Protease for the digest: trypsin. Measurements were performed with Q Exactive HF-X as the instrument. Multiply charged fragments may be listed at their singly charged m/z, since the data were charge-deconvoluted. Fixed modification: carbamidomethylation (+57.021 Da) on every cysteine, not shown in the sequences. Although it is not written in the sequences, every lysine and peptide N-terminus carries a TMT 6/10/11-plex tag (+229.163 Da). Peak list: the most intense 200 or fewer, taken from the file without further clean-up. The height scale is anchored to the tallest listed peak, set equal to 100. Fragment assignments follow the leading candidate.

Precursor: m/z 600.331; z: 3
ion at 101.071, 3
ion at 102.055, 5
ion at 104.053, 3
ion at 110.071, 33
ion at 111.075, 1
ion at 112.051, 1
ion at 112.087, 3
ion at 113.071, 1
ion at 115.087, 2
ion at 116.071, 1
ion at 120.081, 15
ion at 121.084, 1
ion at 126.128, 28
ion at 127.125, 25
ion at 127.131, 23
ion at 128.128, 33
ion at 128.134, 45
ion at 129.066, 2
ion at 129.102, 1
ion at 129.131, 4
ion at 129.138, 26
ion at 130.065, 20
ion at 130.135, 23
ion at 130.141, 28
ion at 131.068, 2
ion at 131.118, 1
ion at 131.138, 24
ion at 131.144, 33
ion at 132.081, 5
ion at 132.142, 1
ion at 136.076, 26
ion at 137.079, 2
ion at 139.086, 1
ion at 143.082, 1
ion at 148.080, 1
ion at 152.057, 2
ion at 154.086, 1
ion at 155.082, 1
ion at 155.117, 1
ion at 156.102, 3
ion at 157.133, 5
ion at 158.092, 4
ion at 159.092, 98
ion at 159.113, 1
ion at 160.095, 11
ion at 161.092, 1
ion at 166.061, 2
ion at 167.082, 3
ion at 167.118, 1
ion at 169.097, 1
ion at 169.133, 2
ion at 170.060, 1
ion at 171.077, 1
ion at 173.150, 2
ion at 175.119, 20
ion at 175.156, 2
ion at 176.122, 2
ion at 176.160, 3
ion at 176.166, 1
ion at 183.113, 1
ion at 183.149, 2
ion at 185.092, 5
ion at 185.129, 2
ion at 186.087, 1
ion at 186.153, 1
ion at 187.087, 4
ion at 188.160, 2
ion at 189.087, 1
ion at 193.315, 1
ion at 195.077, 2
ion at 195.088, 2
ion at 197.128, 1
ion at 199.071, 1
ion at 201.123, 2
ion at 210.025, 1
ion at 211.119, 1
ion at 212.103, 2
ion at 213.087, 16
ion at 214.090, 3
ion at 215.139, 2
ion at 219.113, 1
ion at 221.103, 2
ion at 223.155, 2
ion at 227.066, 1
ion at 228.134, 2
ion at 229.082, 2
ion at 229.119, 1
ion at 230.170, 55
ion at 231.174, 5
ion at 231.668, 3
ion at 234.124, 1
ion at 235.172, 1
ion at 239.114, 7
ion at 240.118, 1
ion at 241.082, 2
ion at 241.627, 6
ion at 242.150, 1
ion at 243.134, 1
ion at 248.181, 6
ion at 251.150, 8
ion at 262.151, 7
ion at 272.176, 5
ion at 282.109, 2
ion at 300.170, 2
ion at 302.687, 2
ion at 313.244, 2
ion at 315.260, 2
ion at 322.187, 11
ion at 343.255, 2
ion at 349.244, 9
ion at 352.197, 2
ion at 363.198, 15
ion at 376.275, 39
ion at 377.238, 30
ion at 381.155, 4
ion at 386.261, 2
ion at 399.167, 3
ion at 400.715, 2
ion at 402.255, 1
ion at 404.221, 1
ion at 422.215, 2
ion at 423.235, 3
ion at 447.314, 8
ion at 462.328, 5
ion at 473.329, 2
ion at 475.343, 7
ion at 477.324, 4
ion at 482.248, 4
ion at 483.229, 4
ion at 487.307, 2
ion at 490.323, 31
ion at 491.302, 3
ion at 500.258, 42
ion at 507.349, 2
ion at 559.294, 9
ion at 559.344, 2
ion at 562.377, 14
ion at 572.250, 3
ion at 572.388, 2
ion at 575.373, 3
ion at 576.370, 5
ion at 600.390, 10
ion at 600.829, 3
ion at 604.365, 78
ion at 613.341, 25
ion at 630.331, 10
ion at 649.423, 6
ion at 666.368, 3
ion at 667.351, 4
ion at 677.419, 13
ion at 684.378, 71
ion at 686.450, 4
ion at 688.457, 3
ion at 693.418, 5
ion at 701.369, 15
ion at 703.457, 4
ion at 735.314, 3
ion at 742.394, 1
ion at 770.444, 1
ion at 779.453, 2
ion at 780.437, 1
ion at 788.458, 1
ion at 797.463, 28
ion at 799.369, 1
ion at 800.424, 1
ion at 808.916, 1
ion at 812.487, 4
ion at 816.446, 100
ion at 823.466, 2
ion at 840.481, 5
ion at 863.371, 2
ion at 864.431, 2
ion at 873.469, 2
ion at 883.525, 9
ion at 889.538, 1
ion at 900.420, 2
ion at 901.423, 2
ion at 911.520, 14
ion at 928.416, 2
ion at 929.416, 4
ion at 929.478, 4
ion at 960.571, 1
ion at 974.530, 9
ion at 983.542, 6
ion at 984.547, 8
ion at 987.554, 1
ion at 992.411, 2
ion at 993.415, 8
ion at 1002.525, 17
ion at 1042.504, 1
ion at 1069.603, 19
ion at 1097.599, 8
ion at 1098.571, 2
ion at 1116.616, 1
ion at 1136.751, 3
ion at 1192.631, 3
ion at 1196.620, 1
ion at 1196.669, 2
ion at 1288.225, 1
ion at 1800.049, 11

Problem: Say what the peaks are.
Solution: [(110.07, "H immonium"), (111.08, "H immonium M+1"), (112.09, "R-NH3 immonium"), (120.08, "F immonium"), (121.08, "F immonium M+1"), (126.13, "reporter ion"), (127.13, "reporter ion"), (127.13, "reporter ion"), (128.13, "reporter ion"), (128.13, "reporter ion"), (129.13, "reporter ion"), (129.14, "reporter ion"), (130.14, "reporter ion"), (130.14, "reporter ion"), (131.14, "reporter ion"), (131.14, "reporter ion"), (132.14, "reporter ion M+1"), (157.13, "int. IA-CO"), (158.09, "y1-NH3"), (159.09, "W immonium"), (160.10, "W immonium M+1"), (161.09, "int. TS-CO"), (171.08, "int. TS-H2O"), (175.12, "y1"), (176.12, "y1 M+1"), (185.09, "int. PD-CO"), (185.13, "int. IA"), (189.09, "int. TS"), (211.12, "int. HT-CO"), (212.10, "int. NP"), (213.09, "int. PD"), (214.09, "int. PD M+1"), (221.10, "int. HT-H2O"), (223.16, "int. LH-CO"), (228.13, "int. IN"), (230.17, "tag ion"), (231.17, "tag ion M+1"), (239.11, "int. HT"), (240.12, "int. HT M+1"), (241.63, "y4-H2O++"), (251.15, "int. LH"), (262.15, "y2"), (272.18, "int. WI-CO"), (300.17, "int. WI"), (322.19, "int. ALH"), (349.24, "a1"), (352.20, "int. LHT"), (363.20, "y3"), (377.24, "b1"), (399.17, "int. PDW"), (423.24, "int. ALHT"), (462.33, "a2"), (482.25, "y4-H2O"), (483.23, "y4-NH3"), (490.32, "b2"), (500.26, "y4"), (576.37, "a3"), (604.37, "b3"), (613.34, "y5"), (666.37, "y6-H2O"), (667.35, "y6-NH3"), (684.38, "y6"), (779.45, "y7-H2O"), (780.44, "y7-NH3"), (797.46, "y7"), (816.45, "b5"), (974.53, "a6"), (983.54, "y8"), (1002.53, "b6"), (1097.60, "b7-H2O"), (1098.57, "y9")]

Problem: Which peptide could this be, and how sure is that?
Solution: FINPDWIALHTSR (0.99)

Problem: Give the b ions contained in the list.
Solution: b1, b2, b3, b5 and b6.

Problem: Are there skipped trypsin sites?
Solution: Missed cleavages: none.

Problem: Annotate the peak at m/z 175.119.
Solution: That peak, m/z 175.119, is y1: the last residue (R), charge 1+.